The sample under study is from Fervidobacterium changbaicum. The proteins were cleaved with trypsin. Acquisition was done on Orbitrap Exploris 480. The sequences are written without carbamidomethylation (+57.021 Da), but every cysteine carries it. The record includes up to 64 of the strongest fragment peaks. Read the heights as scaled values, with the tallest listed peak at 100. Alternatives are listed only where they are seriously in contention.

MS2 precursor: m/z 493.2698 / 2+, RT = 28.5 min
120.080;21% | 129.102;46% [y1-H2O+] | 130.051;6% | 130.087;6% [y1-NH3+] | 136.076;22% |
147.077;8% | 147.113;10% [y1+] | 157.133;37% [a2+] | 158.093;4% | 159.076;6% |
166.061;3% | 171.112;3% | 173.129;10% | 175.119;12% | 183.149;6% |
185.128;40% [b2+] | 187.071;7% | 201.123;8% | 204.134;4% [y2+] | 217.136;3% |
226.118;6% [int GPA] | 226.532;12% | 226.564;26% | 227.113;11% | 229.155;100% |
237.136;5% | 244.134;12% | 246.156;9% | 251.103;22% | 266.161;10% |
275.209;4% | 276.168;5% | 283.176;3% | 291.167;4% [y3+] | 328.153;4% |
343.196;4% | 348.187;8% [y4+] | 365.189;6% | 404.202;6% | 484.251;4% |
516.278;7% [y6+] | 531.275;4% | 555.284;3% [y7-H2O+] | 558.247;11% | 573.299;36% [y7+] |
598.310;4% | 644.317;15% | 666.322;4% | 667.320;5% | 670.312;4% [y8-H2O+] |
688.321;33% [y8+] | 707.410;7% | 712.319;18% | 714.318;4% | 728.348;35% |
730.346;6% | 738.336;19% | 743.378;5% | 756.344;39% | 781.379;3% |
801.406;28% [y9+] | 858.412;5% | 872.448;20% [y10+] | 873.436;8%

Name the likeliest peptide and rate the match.
IAIDGPAGSGK
Certainty: firm, 99%
Close rivals: none found